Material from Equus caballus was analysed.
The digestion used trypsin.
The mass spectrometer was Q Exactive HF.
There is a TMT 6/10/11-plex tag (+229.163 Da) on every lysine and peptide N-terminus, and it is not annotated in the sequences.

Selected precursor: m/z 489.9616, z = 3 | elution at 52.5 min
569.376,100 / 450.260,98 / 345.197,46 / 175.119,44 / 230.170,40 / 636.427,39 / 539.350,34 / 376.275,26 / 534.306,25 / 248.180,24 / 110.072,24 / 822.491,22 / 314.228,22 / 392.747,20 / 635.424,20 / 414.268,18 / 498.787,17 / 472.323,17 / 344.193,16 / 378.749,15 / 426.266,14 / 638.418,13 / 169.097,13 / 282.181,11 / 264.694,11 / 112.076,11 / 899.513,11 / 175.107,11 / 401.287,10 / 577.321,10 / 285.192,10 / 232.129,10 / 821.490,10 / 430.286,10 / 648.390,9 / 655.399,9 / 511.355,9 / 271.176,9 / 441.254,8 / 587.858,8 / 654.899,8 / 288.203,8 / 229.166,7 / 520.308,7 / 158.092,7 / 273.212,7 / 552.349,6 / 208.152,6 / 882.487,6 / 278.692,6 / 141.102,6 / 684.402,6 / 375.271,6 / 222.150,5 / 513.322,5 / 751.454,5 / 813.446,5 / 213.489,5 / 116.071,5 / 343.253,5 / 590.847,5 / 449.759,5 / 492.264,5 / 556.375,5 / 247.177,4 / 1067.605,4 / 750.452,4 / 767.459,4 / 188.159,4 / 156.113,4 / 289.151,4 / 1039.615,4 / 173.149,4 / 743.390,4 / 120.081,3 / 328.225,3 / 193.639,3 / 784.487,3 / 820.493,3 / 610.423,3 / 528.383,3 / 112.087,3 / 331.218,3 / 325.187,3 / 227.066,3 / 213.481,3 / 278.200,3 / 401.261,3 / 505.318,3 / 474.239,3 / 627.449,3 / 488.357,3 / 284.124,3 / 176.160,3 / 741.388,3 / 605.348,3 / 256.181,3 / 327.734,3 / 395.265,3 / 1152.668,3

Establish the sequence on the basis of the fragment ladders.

The precursor, m/z 489.9616 with charge state 3+, has neutral mass 1466.863 Da.

y ladder from the C-terminus, baseline water + proton = 19.018:
y1 175.119: +156.101 = R
y2 288.203: +113.084 = L/I
y3 401.287: +113.084 = L/I
y4 472.323: +71.036 = A
y5 569.376: +97.053 = P
y6 684.402: +115.026 = D
y7 813.446: +129.044 = E
Beyond the last y ion, up to the whole peptide (MH+): 654.42 = a gap, left open

From the N-terminus, the b series, with one proton (1.007) as its origin:
b? 556.375: +555.368 = a gap, left open
b? 784.487: +228.112 = tentatively D + L/I, or E + V, or M + P, order unknown
b? 899.513: +115.026 = D
b? 1067.605: +168.092 = tentatively A + P, order unknown
What remains between the final b ion and the whole peptide (MH+, less water)? 382.25 = a gap, left open

Joining the ladders at b 556.375 and y 813.446: 99.06 = V

Together the steps give [555.368 Da]VEDPALLR, with each open stretch written as its mass. L is written for L/I.

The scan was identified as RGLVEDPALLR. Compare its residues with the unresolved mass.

555.368 = [TMT6plex]-RGL (calculated 555.370)
Its calculated mass is 1466.877 Da, and the precursor gives 1466.863.

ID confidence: 99%
Fragment assignments:
- 569.38: y(5)
- 450.26: b(6)^2
- 175.12: y(1)
- 230.17: cleaved tag
- 539.35: b(3)-NH3
- 534.31: b(8)^2
- 392.75: b(5)^2
- 498.79: b(7)^2
- 472.32: y(4)
- 426.27: b(2)-NH3
- 638.42: b(4)-NH3
- 169.10: internal PA
- 282.18: internal PAL
- 899.51: b(6)
- 401.29: y(3)
- 285.19: y(5)^2
- 271.18: y(2)-NH3
- 441.25: b(6)-H2O^2
- 288.20: y(2)
- 158.09: y(1)-NH3
- 552.35: y(5)-NH3
- 882.49: b(6)-NH3
- 278.69: b(3)^2
- 141.10: internal PA-CO
- 684.40: y(6)
- 222.15: b(2)^2
- 813.45: y(7)
- 590.85: b(9)^2
- 556.38: b(3)
- 1067.61: b(8)
- 767.46: b(5)-NH3
- 1039.62: a(8)
- 328.23: b(4)^2
- 193.64: b(1)^2
- 784.49: b(5)
- 528.38: a(3)
- 112.09: Imm-R-NH3
- 284.12: internal DPA
- 395.27: internal PALL